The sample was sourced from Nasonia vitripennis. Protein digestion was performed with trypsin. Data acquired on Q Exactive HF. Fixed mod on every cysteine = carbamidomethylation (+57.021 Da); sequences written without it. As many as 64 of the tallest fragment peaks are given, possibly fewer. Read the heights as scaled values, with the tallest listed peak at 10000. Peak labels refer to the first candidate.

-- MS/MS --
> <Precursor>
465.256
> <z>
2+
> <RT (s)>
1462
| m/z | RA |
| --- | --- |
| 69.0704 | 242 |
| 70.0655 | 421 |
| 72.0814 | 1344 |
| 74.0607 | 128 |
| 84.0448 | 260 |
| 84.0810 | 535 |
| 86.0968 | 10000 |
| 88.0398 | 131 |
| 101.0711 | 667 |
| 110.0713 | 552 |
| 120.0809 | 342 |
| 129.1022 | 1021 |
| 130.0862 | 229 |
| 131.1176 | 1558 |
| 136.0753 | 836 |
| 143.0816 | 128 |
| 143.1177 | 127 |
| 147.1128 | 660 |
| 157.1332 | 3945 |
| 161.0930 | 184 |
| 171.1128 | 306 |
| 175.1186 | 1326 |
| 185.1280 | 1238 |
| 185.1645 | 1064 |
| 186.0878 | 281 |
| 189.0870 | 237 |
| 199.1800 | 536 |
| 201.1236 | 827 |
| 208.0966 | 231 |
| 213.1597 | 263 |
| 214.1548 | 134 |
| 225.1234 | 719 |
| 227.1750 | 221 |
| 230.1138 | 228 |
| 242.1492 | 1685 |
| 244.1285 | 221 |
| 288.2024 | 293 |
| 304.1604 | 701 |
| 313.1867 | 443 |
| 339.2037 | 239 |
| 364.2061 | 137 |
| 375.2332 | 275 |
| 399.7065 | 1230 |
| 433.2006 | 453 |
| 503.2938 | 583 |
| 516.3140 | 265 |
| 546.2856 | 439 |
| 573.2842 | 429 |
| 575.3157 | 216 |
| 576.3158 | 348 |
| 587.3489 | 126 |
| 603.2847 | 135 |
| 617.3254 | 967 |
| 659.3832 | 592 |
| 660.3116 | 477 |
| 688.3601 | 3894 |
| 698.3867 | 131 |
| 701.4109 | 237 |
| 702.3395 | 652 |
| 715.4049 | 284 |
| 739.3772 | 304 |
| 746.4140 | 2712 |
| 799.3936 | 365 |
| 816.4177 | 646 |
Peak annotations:
84.04: immonium E-18
86.10: immonium L/I
101.07: immonium Q
143.08: internal AA
175.12: y1
214.15: a2
225.12: b2-17
242.15: b2
304.16: y2
313.19: b3
399.71: y7-18^2+
433.20: y3
546.29: y4
617.33: y5
688.36: y6
799.39: y7-17
816.42: y7
Candidate sequences: {"IQAAIEER": "99%"}
PTMs: none | Elemental formula: C39H68N12O14 | Explained intensity: 48% | Backbone bonds with an ion: 7 of 7 | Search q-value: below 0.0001 | Taxon: Nasonia vitripennis | Observed mass: 928.497 Da | Stretches of unproven order: none
Probably co-isolated: AISGVQTVR [z=2] - b2 185.13, y3 375.23, y4 503.29, y6 659.38, y7 746.41